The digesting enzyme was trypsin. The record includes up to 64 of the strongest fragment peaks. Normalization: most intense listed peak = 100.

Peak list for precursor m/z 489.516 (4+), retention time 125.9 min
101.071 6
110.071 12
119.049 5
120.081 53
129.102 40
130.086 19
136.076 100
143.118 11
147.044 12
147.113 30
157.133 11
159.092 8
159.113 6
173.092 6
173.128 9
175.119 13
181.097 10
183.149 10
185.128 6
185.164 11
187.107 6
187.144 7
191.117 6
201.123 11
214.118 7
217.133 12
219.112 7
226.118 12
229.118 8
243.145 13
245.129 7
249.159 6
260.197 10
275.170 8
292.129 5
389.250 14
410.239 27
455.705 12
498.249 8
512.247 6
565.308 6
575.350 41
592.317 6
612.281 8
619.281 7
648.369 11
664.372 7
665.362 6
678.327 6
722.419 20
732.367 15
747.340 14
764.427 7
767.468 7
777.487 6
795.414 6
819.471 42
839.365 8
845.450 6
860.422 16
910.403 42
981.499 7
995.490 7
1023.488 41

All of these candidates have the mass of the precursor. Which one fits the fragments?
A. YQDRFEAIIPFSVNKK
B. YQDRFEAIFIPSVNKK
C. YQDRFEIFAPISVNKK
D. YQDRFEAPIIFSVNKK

Best fit: A
Tally of matched b and y ions: 12 for A, 9 for B, 5 for C and 8 for D.

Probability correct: 99%
Fragment assignments: y_1 147.113 | y_3 389.250 | y_5 575.350 | y_6 722.419 | y_7 819.471 | y_7++ 410.239 | b_2 292.129 | b_6 839.365 | b_7 910.403 | b_7++ 455.705 | b_8 1023.488 | b_8++ 512.247 | y_1-H2O 129.102 | y_1-NH3 130.086 | a_8 995.490 | AI-CO internal 157.133 | SV-CO internal 159.113 | AI internal 185.128 | SV internal 187.107 | VN internal 214.118 | PF-CO internal 217.133 | NK internal 243.145 | PF internal 245.129 | immonium Q 101.071 | immonium F 120.081 | immonium Y 136.076